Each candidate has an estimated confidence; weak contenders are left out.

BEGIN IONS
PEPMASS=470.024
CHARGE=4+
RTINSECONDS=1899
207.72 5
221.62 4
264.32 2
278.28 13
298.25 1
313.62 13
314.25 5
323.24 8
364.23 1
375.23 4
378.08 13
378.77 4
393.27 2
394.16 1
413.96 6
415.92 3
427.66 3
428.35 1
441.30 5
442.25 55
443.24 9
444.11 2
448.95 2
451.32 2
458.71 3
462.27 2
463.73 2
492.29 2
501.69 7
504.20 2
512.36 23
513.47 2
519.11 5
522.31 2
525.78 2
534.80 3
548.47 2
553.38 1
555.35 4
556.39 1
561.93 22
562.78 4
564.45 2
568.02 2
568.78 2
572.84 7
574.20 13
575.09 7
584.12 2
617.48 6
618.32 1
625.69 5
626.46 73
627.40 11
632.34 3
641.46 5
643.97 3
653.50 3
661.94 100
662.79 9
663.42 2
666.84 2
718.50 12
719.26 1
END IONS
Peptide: (tmtpro)-HIAAEEVSK(tmtpro)ER - probable, 85%
Share of listed intensity explained: 55%; From protein: Germinal-center associated nuclear protein (MCM3AP, O60318); Location: 1132-1142; Species: Homo sapiens; Precursor neutral mass: 1876.067 Da; Residues the ladder does not order: A4-E5, E6-R11
Fragment ions:
  661.94 y9²⁺
  442.25 b1
  555.35 b2
  278.28 b2²⁺
  313.62 b3²⁺
  413.96 b5²⁺
  626.46 b3 or y8²⁺
  718.50 y10²⁺ or y3-H2O
  443.24 b1+i
  556.39 b2+i

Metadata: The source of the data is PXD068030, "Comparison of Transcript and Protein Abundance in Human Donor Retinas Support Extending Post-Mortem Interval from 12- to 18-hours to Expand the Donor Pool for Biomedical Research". The sample material stems from Homo sapiens. Sample conditions: material: retina (macular punch inferior to fovea); mixed in multiplex: post-mortem interval 12 h and 18 h, 7 donors; fraction: high pH fraction 24% acetonitrile. Proteins were cut into peptides with trypsin. Precursors were fragmented using CID; instrument: Orbitrap Eclipse. Expect fragment mass errors of up to 0.5 m/z.